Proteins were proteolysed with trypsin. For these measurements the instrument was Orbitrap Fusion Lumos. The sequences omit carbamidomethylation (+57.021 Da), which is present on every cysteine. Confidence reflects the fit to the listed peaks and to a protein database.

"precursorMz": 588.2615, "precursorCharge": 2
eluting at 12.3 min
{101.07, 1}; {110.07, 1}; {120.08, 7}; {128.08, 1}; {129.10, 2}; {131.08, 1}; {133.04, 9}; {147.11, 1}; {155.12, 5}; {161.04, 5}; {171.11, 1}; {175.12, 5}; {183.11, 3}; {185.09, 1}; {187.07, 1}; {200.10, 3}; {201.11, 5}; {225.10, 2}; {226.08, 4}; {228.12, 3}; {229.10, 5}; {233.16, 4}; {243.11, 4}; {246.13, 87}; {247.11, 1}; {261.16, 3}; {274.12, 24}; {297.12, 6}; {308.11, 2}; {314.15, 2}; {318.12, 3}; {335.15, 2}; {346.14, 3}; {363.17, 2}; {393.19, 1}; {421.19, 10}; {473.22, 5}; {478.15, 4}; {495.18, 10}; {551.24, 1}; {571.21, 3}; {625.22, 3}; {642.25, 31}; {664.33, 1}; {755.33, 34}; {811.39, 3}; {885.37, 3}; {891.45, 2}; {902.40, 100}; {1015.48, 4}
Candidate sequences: {"CIFLFCCR": "low, 50%", "CLFLFCCR": "low, 50%"}
Interpreted peaks, assuming the first:
ion	m/z
immonium F	120.08
a1	133.04
y1	175.12
internal IF-28	233.16
a2	246.13
internal IF	261.16
b2	274.12
internal FC	308.11
y2-17	318.12
y2	335.15
a3	393.19
b3	421.19
y3-17	478.15
y3	495.18
y4-17	625.22
y4	642.25
y5	755.33
y6-17	885.37
y6	902.40
y7	1015.48